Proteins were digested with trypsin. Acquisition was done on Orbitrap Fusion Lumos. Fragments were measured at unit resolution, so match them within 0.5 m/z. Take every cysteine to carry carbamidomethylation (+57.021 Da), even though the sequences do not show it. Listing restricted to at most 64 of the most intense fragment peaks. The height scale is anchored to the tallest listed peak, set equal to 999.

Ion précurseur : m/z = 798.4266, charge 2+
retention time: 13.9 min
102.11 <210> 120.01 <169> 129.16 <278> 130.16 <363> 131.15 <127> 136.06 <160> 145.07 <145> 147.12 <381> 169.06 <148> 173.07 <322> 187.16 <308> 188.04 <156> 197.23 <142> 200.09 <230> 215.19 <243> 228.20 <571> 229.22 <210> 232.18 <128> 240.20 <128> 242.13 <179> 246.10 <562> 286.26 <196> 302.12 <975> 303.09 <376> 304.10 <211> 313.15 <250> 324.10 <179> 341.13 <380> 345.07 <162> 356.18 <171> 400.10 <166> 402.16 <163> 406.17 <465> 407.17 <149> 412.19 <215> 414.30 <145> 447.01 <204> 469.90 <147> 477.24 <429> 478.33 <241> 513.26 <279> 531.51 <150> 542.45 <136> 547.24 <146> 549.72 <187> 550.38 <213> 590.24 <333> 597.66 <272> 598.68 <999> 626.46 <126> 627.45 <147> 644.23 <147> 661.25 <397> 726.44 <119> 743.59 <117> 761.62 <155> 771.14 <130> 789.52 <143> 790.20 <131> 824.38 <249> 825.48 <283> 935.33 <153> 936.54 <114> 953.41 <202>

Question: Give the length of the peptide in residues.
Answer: Residue count: 15.

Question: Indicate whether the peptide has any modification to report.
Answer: No modifications to list.

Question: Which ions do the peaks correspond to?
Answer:
ion	m/z
y1 +K	147.12
y3 +CV	406.17
y4 +A	477.24
y5 +L	590.24
y6 +A	661.25
y7 +Y	824.38
y13++	726.44
b2 +SG	145.07
b7	644.23
b4-H2O	341.13
b5-H2O	412.19
b6-H2O	513.26
a5	402.16
y2-H2O or b3-H2O	228.20
y2 or b3	246.10
b9 or y8-NH3	935.33
precursor-H2O++	789.52
imm(Y)	136.06
y3 isotope	407.17

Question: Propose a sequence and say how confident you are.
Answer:
1. SGTLATLQYALACVK, probability 99%